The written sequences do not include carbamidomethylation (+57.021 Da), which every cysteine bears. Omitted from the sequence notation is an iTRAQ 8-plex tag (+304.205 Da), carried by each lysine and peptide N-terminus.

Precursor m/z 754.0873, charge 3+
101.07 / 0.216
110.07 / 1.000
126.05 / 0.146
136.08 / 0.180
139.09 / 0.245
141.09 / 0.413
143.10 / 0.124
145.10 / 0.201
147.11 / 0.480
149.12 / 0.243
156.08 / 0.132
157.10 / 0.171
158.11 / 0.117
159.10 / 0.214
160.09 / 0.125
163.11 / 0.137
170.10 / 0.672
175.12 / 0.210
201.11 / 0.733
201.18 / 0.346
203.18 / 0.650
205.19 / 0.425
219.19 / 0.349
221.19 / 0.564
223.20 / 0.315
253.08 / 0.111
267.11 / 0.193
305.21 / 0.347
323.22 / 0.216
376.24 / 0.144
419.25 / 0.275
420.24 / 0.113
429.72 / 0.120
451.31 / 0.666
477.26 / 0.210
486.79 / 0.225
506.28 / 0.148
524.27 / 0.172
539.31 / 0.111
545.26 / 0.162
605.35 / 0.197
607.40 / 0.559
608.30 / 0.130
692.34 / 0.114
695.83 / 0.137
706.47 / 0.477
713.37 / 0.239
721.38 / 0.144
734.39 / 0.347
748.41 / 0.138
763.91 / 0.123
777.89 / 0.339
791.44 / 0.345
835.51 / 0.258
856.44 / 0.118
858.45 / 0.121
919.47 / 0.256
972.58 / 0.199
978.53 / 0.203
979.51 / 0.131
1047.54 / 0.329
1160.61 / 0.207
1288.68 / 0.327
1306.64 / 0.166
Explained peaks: 101.07 immonium Q; 110.07 immonium H; 419.25 b1; 451.31 y1; 486.79 y6²⁺; 506.28 b2; 605.35 b3; 607.40 y3; 706.47 y4; 713.37 b10²⁺; 734.39 b4; 748.41 precursor-NH3³⁺; 763.91 y11²⁺; 777.89 b11²⁺; 835.51 y5; 919.47 b6; 972.58 y6; 1047.54 b7; 1160.61 b8; 1288.68 b9
Peptide call: NSVEGQQLQHEVGVK
Confidence: 0.99
Mods: only the fixed ones | Monoisotopic mass: 2259.2433 Da | Precursor error: -1.4 ppm | Intensity explained: 38% | Bond coverage: 12 of 14 | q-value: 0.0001 | Precursor neutral mass: 2259.240 Da | Cleavage: one end was not made by the enzyme | Order not fixed by the main ion series: G5-Q6, G13-V14

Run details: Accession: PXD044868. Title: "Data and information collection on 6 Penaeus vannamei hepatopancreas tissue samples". The sample under study is from Penaeus vannamei. Sample details: material: hepatopancreas; treatment: white spot syndrome virus infection; time: 12 h post infection. For digestion, trypsin was used. Analysis was carried out on Q Exactive HF.